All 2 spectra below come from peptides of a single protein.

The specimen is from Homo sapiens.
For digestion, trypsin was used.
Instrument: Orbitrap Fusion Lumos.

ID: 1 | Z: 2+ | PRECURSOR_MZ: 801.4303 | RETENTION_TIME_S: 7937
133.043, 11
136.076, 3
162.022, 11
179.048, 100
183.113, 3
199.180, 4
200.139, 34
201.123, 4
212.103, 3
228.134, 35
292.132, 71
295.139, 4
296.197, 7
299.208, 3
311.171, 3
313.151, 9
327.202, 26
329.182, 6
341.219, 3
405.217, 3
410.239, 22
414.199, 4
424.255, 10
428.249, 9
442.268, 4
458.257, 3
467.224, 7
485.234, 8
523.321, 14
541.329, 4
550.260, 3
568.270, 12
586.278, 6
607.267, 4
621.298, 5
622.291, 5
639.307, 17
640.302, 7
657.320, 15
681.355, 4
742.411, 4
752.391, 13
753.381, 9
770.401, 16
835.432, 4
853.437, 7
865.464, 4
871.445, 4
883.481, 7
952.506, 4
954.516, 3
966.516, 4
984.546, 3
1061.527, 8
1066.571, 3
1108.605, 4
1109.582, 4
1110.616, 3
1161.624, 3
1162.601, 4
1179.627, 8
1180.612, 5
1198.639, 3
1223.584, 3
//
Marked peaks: 179.048: y1+, 292.132: y2+, 405.217: y3+, 1061.527: y10+, 228.134: b2+, 327.202: b3+, 428.249: b4+, 541.329: b5+, 954.516: b9+, 410.239: b4-H2O+, 523.321: b5-H2O+, 1108.605: b11-H2O+, 1109.582: b11-NH3+, 1179.627: b12-H2O+, 1180.612: b12-NH3+, 200.139: a2+, 299.208: a3+, 183.113: VT-H2O internal, 201.123: VT internal, 212.103: PN internal, 295.139: PNT-H2O internal, 313.151: PNT internal, 414.199: PNTT internal, 485.234: PNTTA internal, 586.278: PNTTAT internal, 133.043: C(cam) immonium
Putative IDs:
1) NLVTLPNTTATAILC[Carbamidomethyl] [confident, 99%]

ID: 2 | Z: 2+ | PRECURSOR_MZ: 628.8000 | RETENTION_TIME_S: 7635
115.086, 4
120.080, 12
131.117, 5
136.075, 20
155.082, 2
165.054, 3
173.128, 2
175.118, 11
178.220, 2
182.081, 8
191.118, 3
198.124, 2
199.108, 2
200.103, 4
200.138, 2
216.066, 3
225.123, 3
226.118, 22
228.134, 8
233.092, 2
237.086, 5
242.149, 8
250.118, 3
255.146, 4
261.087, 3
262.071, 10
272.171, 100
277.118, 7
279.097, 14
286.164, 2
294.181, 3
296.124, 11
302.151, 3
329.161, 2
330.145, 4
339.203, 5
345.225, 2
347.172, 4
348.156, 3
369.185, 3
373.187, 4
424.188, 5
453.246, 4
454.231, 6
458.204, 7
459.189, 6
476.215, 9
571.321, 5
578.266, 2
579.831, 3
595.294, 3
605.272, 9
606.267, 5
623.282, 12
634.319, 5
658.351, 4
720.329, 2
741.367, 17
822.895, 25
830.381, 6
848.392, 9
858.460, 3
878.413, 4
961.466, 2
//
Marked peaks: 182.081: y1+, 296.124: y2+, 634.319: y5+, 200.103: b2+, 347.172: b3+, 476.215: b4+, 623.282: b5+, 720.329: b6+, 848.392: b7+, 279.097: y2-NH3+, 329.161: b3-H2O+, 330.145: b3-NH3+, 458.204: b4-H2O+, 459.189: b4-NH3+, 605.272: b5-H2O+, 830.381: b7-H2O+, 339.203: PQI internal, 348.156: AFE internal, 373.187: FPQ internal, 424.188: FEF internal, 453.246: PQIN internal, 120.080: F immonium, 136.075: Y immonium
Putative IDs:
1) QAFEFPQINY [confident, 99%]

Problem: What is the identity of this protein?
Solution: Retinoid isomerohydrolase (RPE65, Q16518).

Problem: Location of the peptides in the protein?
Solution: NLVTLPNTTATAILC (382-396), QAFEFPQINY (414-423).

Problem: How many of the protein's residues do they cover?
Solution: They account for 25 of the protein's 533 residues (5%).